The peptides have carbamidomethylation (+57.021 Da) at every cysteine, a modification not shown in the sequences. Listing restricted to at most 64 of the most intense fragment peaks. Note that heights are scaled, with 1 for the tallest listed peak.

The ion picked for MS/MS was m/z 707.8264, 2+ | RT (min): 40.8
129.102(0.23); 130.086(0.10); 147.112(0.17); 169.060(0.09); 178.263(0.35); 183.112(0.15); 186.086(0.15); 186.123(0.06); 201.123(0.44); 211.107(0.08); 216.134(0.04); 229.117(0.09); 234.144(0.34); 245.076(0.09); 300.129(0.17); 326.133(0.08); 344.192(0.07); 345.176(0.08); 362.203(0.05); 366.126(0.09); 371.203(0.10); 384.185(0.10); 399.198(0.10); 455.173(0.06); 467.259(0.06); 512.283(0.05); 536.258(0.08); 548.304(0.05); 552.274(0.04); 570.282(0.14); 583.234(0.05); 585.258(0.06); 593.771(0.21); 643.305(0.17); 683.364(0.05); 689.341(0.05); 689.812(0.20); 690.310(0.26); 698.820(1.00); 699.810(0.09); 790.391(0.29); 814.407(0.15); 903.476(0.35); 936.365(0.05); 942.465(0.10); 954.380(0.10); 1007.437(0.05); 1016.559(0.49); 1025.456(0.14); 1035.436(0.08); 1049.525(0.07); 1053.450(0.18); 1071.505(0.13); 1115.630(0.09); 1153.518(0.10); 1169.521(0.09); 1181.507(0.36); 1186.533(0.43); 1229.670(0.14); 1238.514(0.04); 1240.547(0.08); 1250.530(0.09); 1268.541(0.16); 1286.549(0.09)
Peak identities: no ion series assigned
Possible peptides: unassigned

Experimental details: The peptides come from proteins digested with trypsin. These are HCD spectra acquired on Orbitrap Fusion Lumos.